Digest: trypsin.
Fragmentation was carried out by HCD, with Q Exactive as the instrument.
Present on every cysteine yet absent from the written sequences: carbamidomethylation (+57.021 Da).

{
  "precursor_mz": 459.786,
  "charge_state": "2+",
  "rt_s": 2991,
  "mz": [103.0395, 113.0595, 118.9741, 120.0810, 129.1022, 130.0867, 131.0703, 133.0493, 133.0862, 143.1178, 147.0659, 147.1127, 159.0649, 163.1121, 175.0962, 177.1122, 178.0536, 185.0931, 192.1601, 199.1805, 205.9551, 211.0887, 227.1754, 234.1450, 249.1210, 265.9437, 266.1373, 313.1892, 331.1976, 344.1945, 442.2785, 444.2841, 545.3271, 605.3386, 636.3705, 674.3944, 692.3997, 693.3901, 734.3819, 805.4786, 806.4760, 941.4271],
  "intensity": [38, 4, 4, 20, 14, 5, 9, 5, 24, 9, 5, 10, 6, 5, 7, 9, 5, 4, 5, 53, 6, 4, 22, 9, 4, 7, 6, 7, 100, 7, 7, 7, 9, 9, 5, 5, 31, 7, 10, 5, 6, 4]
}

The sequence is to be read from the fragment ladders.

The neutral mass of the precursor (m/z 459.786, 2+) is 917.557 Da.

The y-ion series, read from the C-terminus, with a start of 19.018 (water plus a proton):
y1 147.1127: +128.0949 = K
y2 234.1450: +87.0323 = S
y3 331.1976: +97.0526 = P
y4 444.2841: +113.0865 = L/I
y5 545.3271: +101.0430 = T
y6 692.3997: +147.0726 = F
y7 805.4786: +113.0789 = L/I
Step from the final y ion to the whole peptide (MH+): 113.09 = L/I

Sequence matched: LLFTIPSK (theoretical mass 917.559 Da). Telling L from I takes more than these masses.

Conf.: 99%
Labelled peaks: {"y_1": 147.1127, "y_2": 234.1450, "y_3": 331.1976, "y_4": 444.2841, "y_5": 545.3271, "y_6": 692.3997, "y_7": 805.4786, "b_2": 227.1754, "y_1-H2O": 129.1022, "y_1-NH3": 130.0867, "y_3-H2O": 313.1892, "y_6-H2O": 674.3944, "a_2": 199.1805, "internal-PS": 185.0931, "internal-FT": 249.1210, "F immonium": 120.0810}